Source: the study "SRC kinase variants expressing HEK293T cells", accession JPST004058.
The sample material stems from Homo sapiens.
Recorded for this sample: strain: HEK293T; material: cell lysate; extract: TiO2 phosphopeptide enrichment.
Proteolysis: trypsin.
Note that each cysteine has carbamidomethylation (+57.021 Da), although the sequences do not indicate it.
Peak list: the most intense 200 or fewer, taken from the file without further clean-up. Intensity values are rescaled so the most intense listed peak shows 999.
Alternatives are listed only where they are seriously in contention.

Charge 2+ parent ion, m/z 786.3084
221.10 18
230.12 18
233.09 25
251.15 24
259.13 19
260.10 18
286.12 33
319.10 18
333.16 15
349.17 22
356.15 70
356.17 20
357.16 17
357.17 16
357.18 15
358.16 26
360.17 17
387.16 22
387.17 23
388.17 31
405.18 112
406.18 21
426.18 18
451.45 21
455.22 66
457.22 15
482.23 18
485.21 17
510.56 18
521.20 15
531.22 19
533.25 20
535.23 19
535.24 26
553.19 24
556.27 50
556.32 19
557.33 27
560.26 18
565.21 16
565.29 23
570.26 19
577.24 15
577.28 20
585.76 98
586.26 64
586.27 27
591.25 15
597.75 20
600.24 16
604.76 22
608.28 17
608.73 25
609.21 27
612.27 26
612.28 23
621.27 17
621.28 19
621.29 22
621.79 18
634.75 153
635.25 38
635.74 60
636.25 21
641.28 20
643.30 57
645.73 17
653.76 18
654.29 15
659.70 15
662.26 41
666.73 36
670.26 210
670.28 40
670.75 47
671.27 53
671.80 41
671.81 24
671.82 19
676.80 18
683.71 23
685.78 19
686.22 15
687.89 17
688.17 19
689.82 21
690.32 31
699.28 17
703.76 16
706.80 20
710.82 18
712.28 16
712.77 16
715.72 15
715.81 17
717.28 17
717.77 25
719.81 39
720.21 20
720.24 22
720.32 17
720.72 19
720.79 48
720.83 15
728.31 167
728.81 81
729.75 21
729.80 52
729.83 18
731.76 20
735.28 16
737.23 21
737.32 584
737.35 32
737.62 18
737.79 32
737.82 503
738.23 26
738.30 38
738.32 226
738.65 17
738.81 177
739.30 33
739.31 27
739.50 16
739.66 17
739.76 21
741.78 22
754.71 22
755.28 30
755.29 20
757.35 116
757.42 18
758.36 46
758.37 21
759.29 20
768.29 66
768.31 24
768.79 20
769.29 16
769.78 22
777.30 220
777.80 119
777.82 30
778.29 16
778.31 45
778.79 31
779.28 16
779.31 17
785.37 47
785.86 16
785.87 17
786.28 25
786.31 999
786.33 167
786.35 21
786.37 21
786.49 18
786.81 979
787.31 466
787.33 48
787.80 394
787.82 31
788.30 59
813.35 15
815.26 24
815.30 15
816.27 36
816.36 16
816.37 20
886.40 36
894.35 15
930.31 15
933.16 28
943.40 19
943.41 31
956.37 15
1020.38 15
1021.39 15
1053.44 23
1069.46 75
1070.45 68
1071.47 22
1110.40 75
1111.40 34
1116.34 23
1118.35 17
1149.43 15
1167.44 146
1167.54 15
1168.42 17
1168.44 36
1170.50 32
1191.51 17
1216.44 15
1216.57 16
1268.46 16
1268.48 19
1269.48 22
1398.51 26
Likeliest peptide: MTATGS[Phospho]GENSTVAEH
Match confidence: high
Modifications: phosphorylation on S6; Monoisotopic mass: 1570.5971 Da; Precursor error: +3.3 ppm; Cleavages seen: 12 of 14; Neutral mass: 1570.602 Da; Cleavage: one end was not made by the enzyme; Residues the ladder does not order: A13-H15
Peaks accounted for: 356.15 -> y3; 455.22 -> y4; 556.27 -> y5; 643.30 -> y6; 757.35 -> y7; 886.40 -> y8; 943.41 -> y9; 1110.40 -> y10; 1167.44 -> y11; 1268.48 -> y12; 634.75 -> y12++; 670.26 -> y13++; 720.79 -> y14++; 233.09 -> b2; 405.18 -> b4; 686.22 -> b7; 815.26 -> b8; 1216.44 -> b12; 1069.46 -> y11-H3PO4; 1149.43 -> y11-H2O; 535.23 -> y11-H3PO4++; 1170.50 -> y12-H3PO4; 585.76 -> y12-H3PO4++; 621.28 -> y13-H3PO4++; 671.80 -> y14-H3PO4++; 712.28 -> y14-NH3++; 286.12 -> b3-H2O; 387.17 -> b4-H2O; 531.22 -> b6-H3PO4; 717.28 -> b8-H3PO4; 1269.48 -> b13-H2O; 1398.51 -> b14-H2O; 737.32 -> precursor-H3PO4++; 777.30 -> precursor-H2O++; 786.31 -> precursor++; 357.16 -> y3 isotope; 586.26 -> y12-H3PO4++ isotope; 621.79 -> y13-H3PO4++ isotope; 635.25 -> y12++ isotope; 758.36 -> y7 isotope; 777.80 -> precursor-H2O++ isotope; 1111.40 -> y10 isotope; 1168.44 -> y11 isotope